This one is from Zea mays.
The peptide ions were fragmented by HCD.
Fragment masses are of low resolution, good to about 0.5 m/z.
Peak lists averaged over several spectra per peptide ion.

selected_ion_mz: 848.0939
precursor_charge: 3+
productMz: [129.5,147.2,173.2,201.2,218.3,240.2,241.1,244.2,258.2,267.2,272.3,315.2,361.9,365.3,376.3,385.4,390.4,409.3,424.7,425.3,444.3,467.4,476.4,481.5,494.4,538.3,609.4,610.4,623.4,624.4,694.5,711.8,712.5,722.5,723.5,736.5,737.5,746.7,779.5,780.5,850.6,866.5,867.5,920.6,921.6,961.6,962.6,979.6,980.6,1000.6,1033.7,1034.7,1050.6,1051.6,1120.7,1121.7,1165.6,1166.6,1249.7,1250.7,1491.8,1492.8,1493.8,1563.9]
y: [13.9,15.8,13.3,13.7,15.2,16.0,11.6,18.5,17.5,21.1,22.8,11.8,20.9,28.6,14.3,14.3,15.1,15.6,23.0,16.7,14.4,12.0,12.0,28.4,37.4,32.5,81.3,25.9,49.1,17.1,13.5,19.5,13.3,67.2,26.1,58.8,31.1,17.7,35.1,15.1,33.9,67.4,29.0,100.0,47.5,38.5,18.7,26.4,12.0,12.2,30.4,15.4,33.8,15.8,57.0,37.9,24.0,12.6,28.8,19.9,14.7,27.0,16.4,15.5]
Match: HEAAEALGSIADQESIALLEEFAK
Confidence: very strong
Elemental formula: C111H176N28O40; Monoisotopic mass: 2541.2599 Da; Explained intensity: 81%; Backbone bonds with an ion: 20 of 23; Stretches of unproven order: H1-E2, A17-L18
Peak annotations: 920.6 [y8+]; 609.4 [b6+]; 866.5 [b9+]; 722.5 [b7+]; 736.5 [y6+]; 1120.7 [y10+]; 623.4 [y5+]; 921.6 [y8+ M+1]; 961.6 [b10-H2O+]; 1121.7 [y10+ M+1]; 494.4 [y4+]; 779.5 [b8+]; 1050.6 [b11+]; 538.3 [b5+]; 737.5 [y6+ M+1]; 1033.7 [y9+]; 867.5 [b9+ M+1]; 1249.7 [y11+]; 365.3 [y3+]; 1492.8 [y13+]; 979.6 [b10+]; 723.5 [b7+ M+1]; 610.4 [b6+ M+1]; 1165.6 [b12+]; 267.2 [b2+]; 361.9 [b7++]; 1250.7 [y11+ M+1]; 711.8 [b14++]; 962.6 [b10-H2O+ M+1]; 624.4 [y5+ M+1]; 1493.8 [y13+ M+1]; 147.2 [y1+]; 1051.6 [b11+ M+1]; 409.3 [b4+]; 1563.9 [y14+]; 1034.7 [y9+ M+1]; 218.3 [y2+]; 780.5 [b8+ M+1]; 390.4 [b8++]; 1491.8 [b15-H2O+]; 201.2 [y2-NH3+]; 694.5 [a7+]; 1166.6 [b12+ M+1]; 980.6 [b10+ M+1]; 476.4 [y4-H2O+]